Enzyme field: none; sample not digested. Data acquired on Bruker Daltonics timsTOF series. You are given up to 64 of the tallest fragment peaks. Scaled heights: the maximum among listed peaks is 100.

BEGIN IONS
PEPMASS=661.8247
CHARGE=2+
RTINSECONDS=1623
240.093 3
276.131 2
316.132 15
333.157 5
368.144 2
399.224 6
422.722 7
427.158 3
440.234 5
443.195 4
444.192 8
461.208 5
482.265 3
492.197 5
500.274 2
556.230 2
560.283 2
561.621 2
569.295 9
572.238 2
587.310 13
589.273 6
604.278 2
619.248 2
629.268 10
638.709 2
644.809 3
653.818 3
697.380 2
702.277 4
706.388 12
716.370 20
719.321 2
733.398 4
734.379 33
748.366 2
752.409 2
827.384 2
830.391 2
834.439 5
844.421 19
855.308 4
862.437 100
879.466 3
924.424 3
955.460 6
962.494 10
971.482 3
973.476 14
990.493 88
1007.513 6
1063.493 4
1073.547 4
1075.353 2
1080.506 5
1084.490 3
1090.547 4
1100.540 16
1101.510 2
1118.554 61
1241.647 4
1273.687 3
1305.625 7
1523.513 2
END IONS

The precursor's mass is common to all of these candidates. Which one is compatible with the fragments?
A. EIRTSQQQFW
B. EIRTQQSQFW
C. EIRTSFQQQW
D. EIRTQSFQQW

C, EIRTSFQQQW.

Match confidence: 99%
Ion assignments:
ion	m/z
internal FQ	276.131
y(2)-NH3	316.132
y(2)	333.157
b(3)	399.224
b(7)-H2O(2+)	422.722
y(3)-H2O	443.195
y(3)-NH3	444.192
y(3)	461.208
b(4)-H2O	482.265
b(4)	500.274
b(5)-H2O	569.295
y(4)-NH3	572.238
b(5)	587.310
y(4)	589.273
a(6)	706.388
b(6)-H2O	716.370
y(5)-NH3	719.321
b(6)	734.379
a(7)	834.439
b(7)-H2O	844.421
b(7)	862.437
y(7)	924.424
a(8)	962.494
b(8)-NH3	973.476
b(8)	990.493
y(8)-NH3	1063.493
y(8)	1080.506
a(9)	1090.547
b(9)-H2O	1100.540
b(9)-NH3	1101.510
b(9)	1118.554